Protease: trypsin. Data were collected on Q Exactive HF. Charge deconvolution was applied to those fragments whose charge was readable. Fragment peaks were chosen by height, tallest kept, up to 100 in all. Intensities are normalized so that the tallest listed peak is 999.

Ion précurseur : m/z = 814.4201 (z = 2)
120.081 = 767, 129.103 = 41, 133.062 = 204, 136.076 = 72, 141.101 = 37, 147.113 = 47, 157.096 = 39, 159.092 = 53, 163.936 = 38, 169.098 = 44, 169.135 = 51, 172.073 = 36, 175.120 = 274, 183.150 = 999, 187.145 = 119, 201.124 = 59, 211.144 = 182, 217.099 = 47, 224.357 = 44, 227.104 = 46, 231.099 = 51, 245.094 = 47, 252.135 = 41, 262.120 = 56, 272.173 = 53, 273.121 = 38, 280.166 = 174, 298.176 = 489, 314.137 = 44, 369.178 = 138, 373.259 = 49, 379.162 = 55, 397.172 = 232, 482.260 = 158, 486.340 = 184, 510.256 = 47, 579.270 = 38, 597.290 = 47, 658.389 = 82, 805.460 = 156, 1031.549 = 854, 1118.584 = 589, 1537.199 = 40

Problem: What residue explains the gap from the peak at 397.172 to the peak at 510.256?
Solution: The peaks are 113.084 apart, matching leucine or isoleucine (L/I) with residue mass 113.084.

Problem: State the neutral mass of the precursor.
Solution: The m/z less the proton mass (1.00728), all multiplied by 2, is 1626.826 Da.

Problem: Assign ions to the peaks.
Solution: 183.150 [int. PI-CO], 1031.549 [y9], 120.081 [Imm-F], 1118.584 [y10], 298.176 [int. PIS], 175.120 [y1], 397.172 [b4], 486.340 [y4], 211.144 [int. PI], 280.166 [int. PIS-H2O], 482.260 [a5], 805.460 [y7], 369.178 [a4], 658.389 [y6], 201.124 [int. IS], 379.162 [b4-H2O], 373.259 [y3], 597.290 [b6], 510.256 [b5], 227.104 [int. PE], 314.137 [int. SPE]

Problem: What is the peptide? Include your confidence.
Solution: [Gln->pyro-Glu]-QSTPISPEFGDLVVR (confident)

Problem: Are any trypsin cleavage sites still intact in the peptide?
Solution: Zero.

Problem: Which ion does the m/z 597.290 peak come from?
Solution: Assignment for m/z 597.290: b6, i.e. the first 6 residues (QSTPIS), charge 1+.

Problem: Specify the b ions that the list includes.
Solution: b4, b5 and b6.

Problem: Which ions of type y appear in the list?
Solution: y1, y3, y4, y6, y7, y9 and y10.